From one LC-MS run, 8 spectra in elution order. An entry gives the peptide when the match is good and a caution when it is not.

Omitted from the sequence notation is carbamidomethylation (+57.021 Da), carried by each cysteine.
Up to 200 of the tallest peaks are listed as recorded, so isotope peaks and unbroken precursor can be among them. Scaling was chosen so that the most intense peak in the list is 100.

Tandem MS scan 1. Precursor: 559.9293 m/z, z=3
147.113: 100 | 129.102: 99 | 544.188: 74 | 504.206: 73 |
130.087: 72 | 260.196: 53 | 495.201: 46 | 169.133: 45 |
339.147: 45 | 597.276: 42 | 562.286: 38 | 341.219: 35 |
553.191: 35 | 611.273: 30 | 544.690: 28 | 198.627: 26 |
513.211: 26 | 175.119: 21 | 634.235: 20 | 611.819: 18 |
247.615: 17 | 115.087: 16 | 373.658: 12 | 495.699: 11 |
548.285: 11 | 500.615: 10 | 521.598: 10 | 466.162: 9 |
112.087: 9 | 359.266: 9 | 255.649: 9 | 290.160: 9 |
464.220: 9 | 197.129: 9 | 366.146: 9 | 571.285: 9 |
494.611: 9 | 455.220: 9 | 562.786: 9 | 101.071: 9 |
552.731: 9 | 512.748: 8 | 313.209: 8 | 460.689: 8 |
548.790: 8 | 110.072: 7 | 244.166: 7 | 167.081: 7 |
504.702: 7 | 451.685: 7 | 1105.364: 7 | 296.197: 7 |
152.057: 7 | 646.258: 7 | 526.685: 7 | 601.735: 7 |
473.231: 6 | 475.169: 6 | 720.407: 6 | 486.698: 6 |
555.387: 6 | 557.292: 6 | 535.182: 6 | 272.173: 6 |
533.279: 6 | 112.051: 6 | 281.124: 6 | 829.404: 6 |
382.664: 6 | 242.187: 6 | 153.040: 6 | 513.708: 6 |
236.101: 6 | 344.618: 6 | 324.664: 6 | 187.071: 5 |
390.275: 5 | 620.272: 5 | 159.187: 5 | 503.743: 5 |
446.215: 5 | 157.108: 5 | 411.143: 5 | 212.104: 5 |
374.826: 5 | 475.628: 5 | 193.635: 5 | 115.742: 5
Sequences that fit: {"RRT[Phospho]NS[Phospho]SSSSPVVLK": "90%", "RRT[Phospho]NSS[Phospho]SSSPVVLK": "10%"}
Too few site-determining ions to place the modification firmly.
Chemical formula: C62H114N22O28P2; Monoisotopic mass: 1676.7648 Da; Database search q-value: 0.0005; Order not shown by the fragments: N4-S7, P10-V11
Explained peaks under the best match:
147.113,y1
260.196,y2
359.266,y3
555.387,y5
313.209,b2
157.108,b2^2
247.615,b3^2
475.169,b7^2
129.102,y1-18
130.087,y1-17
242.187,y2-18
198.627,b3-98^2
255.649,b4-98^2
339.147,b5-98^2
382.664,b6-98^2
466.162,b7-18^2
513.211,b9-98^2
553.191,b9-18^2
611.273,b11-98^2
296.197,internal PVV
112.087,immonium R-17
513.708,b9-98^2 M+1

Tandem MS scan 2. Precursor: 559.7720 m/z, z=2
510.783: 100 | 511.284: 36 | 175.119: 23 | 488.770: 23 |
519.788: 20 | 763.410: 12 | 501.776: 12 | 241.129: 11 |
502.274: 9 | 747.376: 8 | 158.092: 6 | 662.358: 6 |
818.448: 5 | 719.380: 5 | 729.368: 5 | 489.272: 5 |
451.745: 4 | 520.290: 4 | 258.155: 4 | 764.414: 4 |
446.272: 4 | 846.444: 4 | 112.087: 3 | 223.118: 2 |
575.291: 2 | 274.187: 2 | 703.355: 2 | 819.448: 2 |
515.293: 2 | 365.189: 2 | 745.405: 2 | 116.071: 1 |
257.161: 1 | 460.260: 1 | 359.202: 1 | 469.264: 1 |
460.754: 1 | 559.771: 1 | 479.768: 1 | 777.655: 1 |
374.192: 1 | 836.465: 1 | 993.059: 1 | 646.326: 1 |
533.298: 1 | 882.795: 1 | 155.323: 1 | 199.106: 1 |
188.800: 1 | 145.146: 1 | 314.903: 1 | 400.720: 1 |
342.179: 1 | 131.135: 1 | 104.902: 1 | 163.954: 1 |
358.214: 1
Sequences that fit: {"TRTFS[Phospho]ATVR": "98%"}
Chemical formula: C44H76N15O17P; Monoisotopic mass: 1117.5281 Da; Order not shown by the fragments: T1-R2, F4-S5, A6-T7
Explained peaks:
175.119,y1
274.187,y2
446.272,y4
258.155,b2
359.202,b3
158.092,y1-17
257.161,y2-17
515.293,y5-98
662.358,y6-98
763.410,y7-98
460.260,y8-98^2
241.129,b2-17
342.179,b3-17
575.291,b5-98
646.326,b6-98
747.376,b7-98
374.192,b7-98^2
846.444,b8-98
510.783,parent-98^2
559.771,parent^2
112.087,immonium R-17
511.284,parent-98^2 M+1
764.414,y7-98 M+1

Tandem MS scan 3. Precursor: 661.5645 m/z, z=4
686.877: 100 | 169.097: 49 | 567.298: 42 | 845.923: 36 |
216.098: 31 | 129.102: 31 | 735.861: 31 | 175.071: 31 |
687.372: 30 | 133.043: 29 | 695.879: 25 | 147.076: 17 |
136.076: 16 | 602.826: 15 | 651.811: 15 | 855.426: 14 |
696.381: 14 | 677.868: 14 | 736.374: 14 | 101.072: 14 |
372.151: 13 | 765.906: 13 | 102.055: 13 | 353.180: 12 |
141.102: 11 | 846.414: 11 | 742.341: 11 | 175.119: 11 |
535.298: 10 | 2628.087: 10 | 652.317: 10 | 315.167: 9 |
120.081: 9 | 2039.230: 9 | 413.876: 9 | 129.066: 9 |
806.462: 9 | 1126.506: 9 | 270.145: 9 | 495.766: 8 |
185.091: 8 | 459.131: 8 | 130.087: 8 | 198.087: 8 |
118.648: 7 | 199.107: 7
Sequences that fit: {"SSSQPSPAICSAPATLT[Phospho]PRSPHASR": "45%", "SSSQPSPAICSAPATLTPRS[Phospho]PHASR": "45%"}
Too few site-determining ions to place the modification firmly.
Explained peaks under the best match:
175.119,y1
567.298,y5
651.811,y11^2
735.861,y13^2
175.071,b2
742.341,b8
855.426,b9
495.766,y9-98^2
602.826,y11-98^2
686.877,y13-98^2
765.906,y15-98^2
845.923,y16-98^2
372.151,b4-18
147.076,a2
141.102,internal PA-28
169.097,internal PA
185.091,internal PS
198.087,internal SQ-18
216.098,internal SQ
270.145,internal PAT
353.180,internal PSPA
101.072,immonium Q
133.043,immonium C(cam)
652.317,y11^2 M+1
687.372,y13-98^2 M+1

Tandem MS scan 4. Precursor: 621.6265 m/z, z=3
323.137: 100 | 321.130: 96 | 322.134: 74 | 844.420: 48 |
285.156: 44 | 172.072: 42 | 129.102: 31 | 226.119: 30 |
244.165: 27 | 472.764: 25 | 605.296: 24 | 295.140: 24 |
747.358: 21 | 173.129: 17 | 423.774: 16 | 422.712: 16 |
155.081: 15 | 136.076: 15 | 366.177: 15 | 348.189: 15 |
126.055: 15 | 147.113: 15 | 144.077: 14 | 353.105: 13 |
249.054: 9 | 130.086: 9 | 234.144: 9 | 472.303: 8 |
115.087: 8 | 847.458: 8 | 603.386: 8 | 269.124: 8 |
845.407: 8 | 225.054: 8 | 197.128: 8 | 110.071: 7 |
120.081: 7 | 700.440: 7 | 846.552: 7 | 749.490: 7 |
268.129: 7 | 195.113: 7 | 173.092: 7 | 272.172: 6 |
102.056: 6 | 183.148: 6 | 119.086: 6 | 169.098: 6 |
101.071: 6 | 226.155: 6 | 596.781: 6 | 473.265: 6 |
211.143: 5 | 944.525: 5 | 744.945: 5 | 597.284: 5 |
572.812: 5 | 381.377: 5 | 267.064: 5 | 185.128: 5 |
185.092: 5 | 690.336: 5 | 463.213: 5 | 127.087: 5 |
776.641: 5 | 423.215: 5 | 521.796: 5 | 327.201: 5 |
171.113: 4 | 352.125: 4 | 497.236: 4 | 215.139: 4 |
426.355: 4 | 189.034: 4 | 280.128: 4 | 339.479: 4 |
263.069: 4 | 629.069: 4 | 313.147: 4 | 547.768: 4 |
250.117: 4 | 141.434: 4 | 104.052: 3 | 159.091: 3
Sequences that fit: {"NGILASPQS[Phospho]APGNLDNSK": "65%", "NGILAS[Phospho]PQSAPGNLDNSK": "30%"}
Too few site-determining ions to place the modification firmly.
Explained peaks under the best match:
147.113,y1
234.144,y2
348.189,y3
463.213,y4
690.336,y6
747.358,y7
844.420,y8
422.712,y8^2
172.072,b2
285.156,b3
129.102,y1-18
130.086,y1-17
605.296,y12-98^2
268.129,b3-17
144.077,a2
226.119,internal APG
269.124,internal PGN
497.236,internal PGNLD
101.071,immonium Q
423.215,y8^2 M+1

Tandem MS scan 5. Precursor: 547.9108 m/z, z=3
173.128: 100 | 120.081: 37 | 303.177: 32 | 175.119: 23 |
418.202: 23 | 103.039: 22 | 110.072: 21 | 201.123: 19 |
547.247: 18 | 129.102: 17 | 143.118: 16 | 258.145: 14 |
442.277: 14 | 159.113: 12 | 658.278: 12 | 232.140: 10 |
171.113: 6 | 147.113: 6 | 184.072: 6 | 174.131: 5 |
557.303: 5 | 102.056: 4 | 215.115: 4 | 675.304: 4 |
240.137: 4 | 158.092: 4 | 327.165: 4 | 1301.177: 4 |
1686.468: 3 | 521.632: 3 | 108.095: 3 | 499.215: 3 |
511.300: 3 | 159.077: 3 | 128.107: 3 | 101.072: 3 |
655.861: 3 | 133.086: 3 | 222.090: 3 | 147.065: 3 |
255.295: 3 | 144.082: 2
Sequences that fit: {"SLGLSLS[Phospho]GGDQEDAGR": "60%", "SLGLS[Phospho]LSGGDQEDAGR": "30%"}
Too few site-determining ions to place the modification firmly.
Explained peaks under the best match:
175.119,y1
232.140,y2
303.177,y3
418.202,y4
675.304,y6
201.123,b2
258.145,b3
158.092,y1-17
215.115,y2-17
658.278,y6-17
240.137,b3-18
173.128,a2
143.118,internal LG-28
171.113,internal LG
101.072,immonium Q
102.056,immonium E
174.131,a2 M+1

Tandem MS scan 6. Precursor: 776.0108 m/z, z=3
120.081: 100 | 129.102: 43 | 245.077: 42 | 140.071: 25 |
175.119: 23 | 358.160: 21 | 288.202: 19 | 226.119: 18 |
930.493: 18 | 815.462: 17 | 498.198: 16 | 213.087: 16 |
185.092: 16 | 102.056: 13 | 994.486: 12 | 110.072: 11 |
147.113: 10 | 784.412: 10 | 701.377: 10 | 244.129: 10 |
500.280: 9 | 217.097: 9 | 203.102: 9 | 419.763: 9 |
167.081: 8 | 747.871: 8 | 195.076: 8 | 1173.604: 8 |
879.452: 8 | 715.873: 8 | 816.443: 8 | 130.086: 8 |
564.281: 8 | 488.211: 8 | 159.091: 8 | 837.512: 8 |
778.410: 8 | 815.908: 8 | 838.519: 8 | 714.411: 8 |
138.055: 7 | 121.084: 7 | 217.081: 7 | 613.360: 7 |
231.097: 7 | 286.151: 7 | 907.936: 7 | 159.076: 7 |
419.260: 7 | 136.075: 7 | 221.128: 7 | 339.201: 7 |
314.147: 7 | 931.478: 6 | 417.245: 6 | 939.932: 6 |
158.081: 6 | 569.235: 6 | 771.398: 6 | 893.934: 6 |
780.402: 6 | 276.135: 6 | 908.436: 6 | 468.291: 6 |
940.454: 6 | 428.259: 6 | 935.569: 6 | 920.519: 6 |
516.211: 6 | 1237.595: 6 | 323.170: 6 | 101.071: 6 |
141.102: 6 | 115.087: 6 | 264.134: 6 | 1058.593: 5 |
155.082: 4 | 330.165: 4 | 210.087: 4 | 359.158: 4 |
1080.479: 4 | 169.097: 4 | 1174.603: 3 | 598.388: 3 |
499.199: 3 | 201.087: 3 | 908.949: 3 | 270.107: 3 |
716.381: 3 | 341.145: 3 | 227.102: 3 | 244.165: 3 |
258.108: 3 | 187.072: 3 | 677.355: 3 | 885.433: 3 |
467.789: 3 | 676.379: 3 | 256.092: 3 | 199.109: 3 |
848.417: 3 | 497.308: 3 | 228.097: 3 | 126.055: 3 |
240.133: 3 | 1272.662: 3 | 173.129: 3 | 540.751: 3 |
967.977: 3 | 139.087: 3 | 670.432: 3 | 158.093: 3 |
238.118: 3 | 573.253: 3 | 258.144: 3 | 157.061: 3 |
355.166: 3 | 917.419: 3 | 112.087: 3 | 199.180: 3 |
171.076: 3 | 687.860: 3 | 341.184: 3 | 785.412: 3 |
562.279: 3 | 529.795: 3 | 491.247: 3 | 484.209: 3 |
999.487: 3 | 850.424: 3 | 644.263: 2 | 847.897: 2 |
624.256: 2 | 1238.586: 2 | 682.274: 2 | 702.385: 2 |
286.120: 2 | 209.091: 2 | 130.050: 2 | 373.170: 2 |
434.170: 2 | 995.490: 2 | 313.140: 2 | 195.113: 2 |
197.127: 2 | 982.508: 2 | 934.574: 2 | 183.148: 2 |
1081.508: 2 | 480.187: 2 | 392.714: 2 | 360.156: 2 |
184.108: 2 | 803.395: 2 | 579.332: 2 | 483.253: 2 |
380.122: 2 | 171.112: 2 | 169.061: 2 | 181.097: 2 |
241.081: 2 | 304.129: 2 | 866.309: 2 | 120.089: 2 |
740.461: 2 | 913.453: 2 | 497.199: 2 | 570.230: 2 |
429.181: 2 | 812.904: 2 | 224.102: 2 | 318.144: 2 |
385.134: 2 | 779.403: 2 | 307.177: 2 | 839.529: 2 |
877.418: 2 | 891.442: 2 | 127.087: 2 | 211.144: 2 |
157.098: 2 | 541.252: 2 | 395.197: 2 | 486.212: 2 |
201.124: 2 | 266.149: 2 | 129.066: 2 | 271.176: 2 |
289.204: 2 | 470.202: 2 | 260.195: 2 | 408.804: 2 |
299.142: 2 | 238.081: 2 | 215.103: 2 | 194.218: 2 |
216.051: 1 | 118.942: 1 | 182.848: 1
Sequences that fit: {"ETFS[Phospho]SAEGTVDKDTTIM[Oxidation]ELR": "50%", "ETFSS[Phospho]AEGTVDKDTTIM[Oxidation]ELR": "45%"}
Too few site-determining ions to place the modification firmly.
Explained peaks under the best match:
175.119,y1
288.202,y2
417.245,y3
564.281,y4
677.355,y5
778.410,y6
879.452,y7
994.486,y8
1237.595,y10
747.871,y13^2
891.442,y16^2
231.097,b2
158.093,y1-17
271.176,y2-17
500.280,y4-64
714.411,y6-64
815.462,y7-64
930.493,y8-64
1173.604,y10-64
715.873,y13-64^2
803.395,y14-18^2
999.487,y18-98^2
213.087,b2-18
360.156,b3-18
102.056,a1
203.102,a2
240.133,internal GTV-18
258.108,internal AEG
258.144,internal GTV
359.158,internal DKD
373.170,internal GTVD
112.087,immonium R-17
120.081,immonium F
121.084,immonium F M+1
289.204,y2 M+1
716.381,y13-64^2 M+1
995.490,y8 M+1
1174.603,y10-64 M+1

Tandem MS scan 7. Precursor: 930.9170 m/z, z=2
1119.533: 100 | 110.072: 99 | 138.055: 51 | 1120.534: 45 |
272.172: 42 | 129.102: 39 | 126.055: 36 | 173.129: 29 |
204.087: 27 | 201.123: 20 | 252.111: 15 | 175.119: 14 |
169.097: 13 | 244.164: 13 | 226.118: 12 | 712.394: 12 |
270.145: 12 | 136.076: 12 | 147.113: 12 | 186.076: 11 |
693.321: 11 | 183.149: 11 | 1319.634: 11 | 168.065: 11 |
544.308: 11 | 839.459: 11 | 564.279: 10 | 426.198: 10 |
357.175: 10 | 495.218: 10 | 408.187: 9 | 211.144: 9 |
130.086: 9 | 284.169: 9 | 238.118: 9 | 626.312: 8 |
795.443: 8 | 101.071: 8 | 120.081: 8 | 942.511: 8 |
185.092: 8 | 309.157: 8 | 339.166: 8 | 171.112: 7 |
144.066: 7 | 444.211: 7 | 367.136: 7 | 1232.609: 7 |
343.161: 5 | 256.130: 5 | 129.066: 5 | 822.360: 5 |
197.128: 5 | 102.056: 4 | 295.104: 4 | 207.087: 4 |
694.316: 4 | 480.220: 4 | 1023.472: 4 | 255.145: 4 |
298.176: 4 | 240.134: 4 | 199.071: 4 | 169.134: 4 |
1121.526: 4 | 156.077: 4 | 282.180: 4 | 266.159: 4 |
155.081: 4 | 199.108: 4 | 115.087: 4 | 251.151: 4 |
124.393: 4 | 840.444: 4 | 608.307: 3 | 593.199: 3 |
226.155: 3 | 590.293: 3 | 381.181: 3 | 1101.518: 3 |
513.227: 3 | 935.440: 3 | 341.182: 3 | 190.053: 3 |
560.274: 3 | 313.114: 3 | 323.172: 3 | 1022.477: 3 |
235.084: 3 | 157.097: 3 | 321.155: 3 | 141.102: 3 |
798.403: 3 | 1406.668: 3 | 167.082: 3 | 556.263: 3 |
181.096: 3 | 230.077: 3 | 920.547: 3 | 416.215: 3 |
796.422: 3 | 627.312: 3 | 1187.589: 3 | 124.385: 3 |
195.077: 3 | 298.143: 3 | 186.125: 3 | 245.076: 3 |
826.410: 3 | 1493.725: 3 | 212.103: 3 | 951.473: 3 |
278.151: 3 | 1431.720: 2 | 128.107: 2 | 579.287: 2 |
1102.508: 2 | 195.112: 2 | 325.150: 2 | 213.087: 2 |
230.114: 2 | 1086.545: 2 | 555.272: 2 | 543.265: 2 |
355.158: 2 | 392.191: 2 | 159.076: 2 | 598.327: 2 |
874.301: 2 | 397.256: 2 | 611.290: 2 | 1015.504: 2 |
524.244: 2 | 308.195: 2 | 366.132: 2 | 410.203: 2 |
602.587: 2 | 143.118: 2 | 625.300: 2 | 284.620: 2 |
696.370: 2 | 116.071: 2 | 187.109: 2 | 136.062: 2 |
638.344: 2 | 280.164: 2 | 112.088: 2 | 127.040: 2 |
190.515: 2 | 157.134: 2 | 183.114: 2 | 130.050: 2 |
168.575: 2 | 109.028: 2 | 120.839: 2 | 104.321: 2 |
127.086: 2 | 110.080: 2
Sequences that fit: {"TVS[Phospho]SSSLPSLEEYEPR": "55%", "TVSS[Phospho]SSLPSLEEYEPR": "35%"}
Too few site-determining ions to place the modification firmly.
Explained peaks under the best match:
175.119,y1
272.172,y2
564.279,y4
693.321,y5
822.360,y6
935.440,y7
1022.477,y8
1119.533,y9
560.274,y9^2
1232.609,y10
1319.634,y11
1406.668,y12
1493.725,y13
201.123,b2
255.145,y2-17
1101.518,y9-18
1102.508,y9-17
608.307,y10-17^2
183.114,b2-18
270.145,b3-98
357.175,b4-98
444.211,b5-98
173.129,a2
280.164,internal SLP-18
298.176,internal SLP
556.263,internal PSLEE
102.056,immonium E
112.088,immonium R-17
136.076,immonium Y
1120.534,y9 M+1

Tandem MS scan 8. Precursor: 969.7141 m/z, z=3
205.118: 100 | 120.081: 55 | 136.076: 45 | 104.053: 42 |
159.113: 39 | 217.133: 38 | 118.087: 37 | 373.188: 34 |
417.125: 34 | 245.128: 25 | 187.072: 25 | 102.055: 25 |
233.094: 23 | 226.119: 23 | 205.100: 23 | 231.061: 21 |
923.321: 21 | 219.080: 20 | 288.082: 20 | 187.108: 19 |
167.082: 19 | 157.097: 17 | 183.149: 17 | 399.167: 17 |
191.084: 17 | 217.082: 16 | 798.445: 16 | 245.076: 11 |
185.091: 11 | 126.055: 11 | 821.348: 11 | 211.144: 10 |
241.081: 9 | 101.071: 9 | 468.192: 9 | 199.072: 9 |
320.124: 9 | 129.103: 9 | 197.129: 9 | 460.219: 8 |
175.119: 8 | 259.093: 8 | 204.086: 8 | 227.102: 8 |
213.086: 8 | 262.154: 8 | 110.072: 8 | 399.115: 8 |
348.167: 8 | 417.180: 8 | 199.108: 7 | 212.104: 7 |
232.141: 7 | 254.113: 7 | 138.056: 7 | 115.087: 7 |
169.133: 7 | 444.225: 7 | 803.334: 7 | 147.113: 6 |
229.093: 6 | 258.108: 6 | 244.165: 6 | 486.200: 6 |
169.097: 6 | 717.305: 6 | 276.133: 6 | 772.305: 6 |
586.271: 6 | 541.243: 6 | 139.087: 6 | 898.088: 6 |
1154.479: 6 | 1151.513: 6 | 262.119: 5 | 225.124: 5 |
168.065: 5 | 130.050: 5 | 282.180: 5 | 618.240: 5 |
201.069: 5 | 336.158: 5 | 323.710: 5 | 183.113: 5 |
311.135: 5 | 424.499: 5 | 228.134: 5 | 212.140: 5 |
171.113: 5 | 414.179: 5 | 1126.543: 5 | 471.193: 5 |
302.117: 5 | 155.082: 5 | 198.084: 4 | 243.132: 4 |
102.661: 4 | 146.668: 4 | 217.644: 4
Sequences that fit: {"DDGEMGGNFLNPFQSESYS[Phospho]PSMTMSV": "60%", "DDGEMGGNFLNPFQSESYSPS[Phospho]MTMSV": "20%"}
Too few site-determining ions to place the modification firmly.
Explained peaks under the best match:
118.087,y1
205.118,y2
336.158,y3
231.061,b2
288.082,b3
417.125,b4
923.321,b9
187.108,y2-18
821.348,y8-98
399.115,b4-18
229.093,internal GGN
373.188,internal PFQ
417.180,internal PSMT
460.219,internal PFQS
101.071,immonium Q
102.055,immonium E
104.053,immonium M
120.081,immonium F
136.076,immonium Y

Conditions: The sample under study is from Homo sapiens. Sample conditions: health: multiple myeloma; strain: MM.1S; extract: phosphopeptide enrichment (Fe3+-IMAC). The proteins had been digested by trypsin. Data were collected with HCD fragmentation on Q Exactive Plus.